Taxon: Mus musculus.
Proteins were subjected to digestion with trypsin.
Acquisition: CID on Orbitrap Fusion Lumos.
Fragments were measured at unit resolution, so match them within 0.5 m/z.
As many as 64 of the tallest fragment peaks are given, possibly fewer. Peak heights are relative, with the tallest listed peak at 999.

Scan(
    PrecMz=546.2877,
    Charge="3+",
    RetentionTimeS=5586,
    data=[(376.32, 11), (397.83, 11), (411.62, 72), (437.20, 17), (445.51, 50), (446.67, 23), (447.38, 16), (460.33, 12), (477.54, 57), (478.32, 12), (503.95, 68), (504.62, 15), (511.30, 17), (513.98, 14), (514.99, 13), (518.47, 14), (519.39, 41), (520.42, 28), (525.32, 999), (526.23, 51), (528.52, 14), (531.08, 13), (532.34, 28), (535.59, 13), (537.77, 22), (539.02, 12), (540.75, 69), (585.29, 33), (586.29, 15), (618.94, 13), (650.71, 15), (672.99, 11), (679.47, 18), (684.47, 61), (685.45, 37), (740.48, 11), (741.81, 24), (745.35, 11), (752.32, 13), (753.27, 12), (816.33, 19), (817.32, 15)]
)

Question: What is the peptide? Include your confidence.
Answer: (tmt)-LGNAVHAM(ox)IM(ox)YR
Probability: 99%

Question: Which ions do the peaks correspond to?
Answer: 585.29 is b4, 684.47 is b5, 586.29 is b4 isotope

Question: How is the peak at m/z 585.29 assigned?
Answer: At m/z 585.29 the ion is b4, which denotes the first 4 residues (LGNA), charge 1+.

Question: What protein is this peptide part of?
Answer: Carnitine O-palmitoyltransferase 1, muscle isoform (Cpt1b, Q924X2), residues 274 to 285.

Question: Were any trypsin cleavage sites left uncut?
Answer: Missed cleavages: none.

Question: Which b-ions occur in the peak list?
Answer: b4 and b5.